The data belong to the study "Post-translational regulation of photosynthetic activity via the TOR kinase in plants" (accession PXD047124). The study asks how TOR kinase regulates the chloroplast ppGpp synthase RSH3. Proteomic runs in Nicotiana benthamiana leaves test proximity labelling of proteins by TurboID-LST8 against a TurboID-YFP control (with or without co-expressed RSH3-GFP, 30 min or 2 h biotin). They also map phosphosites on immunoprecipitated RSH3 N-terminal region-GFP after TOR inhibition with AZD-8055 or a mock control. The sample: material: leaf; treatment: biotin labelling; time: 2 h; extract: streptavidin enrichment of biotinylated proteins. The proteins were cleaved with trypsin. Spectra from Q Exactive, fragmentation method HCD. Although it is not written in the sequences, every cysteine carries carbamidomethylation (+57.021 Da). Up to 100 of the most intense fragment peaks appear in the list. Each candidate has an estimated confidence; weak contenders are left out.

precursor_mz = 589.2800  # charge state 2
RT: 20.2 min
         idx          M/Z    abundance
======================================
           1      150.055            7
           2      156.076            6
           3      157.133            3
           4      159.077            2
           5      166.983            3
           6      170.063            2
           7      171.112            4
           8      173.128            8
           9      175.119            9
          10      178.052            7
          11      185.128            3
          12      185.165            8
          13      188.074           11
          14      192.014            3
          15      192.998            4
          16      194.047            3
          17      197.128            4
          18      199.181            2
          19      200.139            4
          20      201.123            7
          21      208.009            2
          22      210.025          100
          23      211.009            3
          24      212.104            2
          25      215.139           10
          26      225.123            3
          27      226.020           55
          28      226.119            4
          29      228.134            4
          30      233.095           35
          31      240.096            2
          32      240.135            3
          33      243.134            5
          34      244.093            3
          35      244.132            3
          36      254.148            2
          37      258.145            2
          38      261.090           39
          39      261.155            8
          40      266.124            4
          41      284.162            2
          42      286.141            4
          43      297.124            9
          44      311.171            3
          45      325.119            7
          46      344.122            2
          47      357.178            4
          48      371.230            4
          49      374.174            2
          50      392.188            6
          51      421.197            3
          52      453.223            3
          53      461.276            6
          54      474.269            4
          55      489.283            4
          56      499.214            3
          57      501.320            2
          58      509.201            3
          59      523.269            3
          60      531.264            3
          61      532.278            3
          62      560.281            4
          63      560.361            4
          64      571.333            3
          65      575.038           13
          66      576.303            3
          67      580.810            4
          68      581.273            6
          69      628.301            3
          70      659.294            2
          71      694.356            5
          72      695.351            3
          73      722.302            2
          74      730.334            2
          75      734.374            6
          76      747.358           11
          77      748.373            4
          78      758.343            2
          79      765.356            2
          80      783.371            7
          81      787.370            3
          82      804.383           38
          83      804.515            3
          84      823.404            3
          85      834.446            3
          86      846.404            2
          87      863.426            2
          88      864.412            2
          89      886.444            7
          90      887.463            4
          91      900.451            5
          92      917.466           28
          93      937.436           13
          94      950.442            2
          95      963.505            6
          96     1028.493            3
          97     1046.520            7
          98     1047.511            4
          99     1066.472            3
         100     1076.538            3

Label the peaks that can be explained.
mz,ion
228.134,internal-LGG
233.095,a2
244.132,y2-NH3
261.090,b2
261.155,y2
344.122,internal-GGND
357.178,internal-ELGG
374.174,b3
461.276,y4
576.303,y5
730.334,y7-NH3
747.358,y7
804.383,y8
917.466,y9
1028.493,y10-H2O

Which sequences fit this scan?
MELGGNDSLNK
Assignment confidence: confident, 99%

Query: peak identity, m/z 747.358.
For m/z 747.358, the assignment is y7: the last 7 residues (GNDSLNK), charge 1+.

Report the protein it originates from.
Probable ADP-ribosylation factor GTPase-activating protein AGD6 (LOC104235857, A0A1U7XAW0, Nicotiana sylvestris), residues 72 to 82 (other genes whose proteins hold it: 1).

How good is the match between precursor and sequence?
The error is +0.8 ppm, given a calculated m/z of 589.2795.

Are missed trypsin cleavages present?
Count: 0.